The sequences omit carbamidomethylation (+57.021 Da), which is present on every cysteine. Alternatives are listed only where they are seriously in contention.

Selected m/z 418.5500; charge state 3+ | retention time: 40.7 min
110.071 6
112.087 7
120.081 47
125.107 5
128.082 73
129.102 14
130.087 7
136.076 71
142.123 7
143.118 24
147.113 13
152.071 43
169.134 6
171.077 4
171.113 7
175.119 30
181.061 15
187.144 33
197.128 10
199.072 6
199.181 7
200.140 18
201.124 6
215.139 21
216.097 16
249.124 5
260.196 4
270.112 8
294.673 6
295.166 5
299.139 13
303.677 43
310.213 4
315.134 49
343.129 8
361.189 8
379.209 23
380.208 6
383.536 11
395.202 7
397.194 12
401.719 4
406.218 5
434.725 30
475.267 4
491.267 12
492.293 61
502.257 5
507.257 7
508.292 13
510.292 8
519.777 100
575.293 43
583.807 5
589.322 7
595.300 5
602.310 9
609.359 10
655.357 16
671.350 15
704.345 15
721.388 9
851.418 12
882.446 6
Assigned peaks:
112.087 → imm R-NH3
120.081 → imm F
175.119 → y1
199.072 → b2-NH3
216.097 → b2
295.166 → y4-NH3++
303.677 → y4++
361.189 → y5++
434.725 → y6++
491.267 → y7++
519.777 → y8++
575.293 → y9-NH3++
583.807 → y9++
589.322 → y4-NH3
704.345 → y5-NH3
851.418 → y6-NH3
Peptide matches:
1) SQGLFDQFRR (0.99)
Formula: C55H84N18O16
Monoisotopic mass: 1252.6313 Da
Share of listed intensity explained: 35%
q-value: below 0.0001
Order taken from the database: Q7-R9

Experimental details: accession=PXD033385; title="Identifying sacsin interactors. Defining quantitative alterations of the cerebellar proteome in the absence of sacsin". Organisms in this study: Homo sapiens and Mus musculus. enzyme=trypsin. For these spectra the fragmentation method was HCD.